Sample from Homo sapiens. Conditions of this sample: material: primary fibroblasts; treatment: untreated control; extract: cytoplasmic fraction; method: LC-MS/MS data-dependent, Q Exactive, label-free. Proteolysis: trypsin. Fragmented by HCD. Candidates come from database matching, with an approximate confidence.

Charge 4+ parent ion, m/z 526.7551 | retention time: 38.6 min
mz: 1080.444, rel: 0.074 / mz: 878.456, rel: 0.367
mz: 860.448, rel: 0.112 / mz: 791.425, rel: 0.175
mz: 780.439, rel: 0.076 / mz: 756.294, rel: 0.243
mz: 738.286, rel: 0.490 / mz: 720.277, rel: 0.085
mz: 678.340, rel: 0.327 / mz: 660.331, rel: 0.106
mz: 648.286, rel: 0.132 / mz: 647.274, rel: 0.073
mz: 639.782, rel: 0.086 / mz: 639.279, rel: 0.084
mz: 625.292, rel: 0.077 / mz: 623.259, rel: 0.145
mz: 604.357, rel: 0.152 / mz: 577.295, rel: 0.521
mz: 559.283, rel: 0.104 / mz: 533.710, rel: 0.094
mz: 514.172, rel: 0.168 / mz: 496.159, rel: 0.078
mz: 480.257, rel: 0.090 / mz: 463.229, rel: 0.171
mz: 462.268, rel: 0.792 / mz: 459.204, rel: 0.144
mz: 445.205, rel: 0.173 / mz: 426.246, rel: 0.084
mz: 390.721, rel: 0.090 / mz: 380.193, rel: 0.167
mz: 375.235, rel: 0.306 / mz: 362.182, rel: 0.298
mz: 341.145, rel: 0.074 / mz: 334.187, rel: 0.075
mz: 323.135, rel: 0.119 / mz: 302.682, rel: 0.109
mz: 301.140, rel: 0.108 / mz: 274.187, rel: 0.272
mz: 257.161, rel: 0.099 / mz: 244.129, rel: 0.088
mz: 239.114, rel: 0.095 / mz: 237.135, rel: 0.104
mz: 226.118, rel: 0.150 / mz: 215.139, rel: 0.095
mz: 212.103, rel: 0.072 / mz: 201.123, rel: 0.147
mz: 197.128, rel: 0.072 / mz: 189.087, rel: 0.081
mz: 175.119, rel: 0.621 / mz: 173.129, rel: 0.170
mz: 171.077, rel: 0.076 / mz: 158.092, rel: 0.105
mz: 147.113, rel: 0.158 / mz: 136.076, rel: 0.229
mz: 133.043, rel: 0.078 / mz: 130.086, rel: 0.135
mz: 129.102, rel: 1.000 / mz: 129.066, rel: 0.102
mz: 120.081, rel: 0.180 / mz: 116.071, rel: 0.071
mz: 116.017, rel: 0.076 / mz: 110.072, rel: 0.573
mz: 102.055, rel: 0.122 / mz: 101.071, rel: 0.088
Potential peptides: {"ELHTC(cam)DINDKSITDSTVR": "almost certain"}
Modified residues: carbamidomethylation on C5; Formula: C85H142N26O34S; Calculated mass: 2102.9902 Da; Bonds covered: 10 of 17; Protein match: DBH-like monooxygenase protein 1 (MOXD1, Q6UVY6); Residues: 125-142; Measured neutral mass: 2102.991 Da; Stretches of unproven order: E1-H3, T4-D6, I7-K10
Explained peaks: {"102.055": "a1", "110.072": "Imm-H", "133.043": "Imm-C(cam)", "158.092": "y1-NH3", "171.077": "internal-ST-H2O", "173.129": "internal-SI-CO", "175.119": "y1", "189.087": "internal-ST", "201.123": "internal-SI", "215.139": "a2", "239.114": "internal-HT", "244.129": "internal-DK", "257.161": "y2-NH3", "274.187": "y2", "362.182": "b3-H2O", "375.235": "y3", "380.193": "b3", "445.205": "internal-NDKS", "462.268": "y4", "463.229": "b4-H2O", "514.172": "internal-HTC(cam)D", "559.283": "y5-H2O", "577.295": "y5", "623.259": "b5-H2O", "648.286": "b11-H2O++", "660.331": "y6-H2O", "678.340": "y6", "738.286": "b6-H2O", "756.294": "b6", "791.425": "y7", "860.448": "y8-H2O", "878.456": "y8", "1080.444": "b9-H2O"}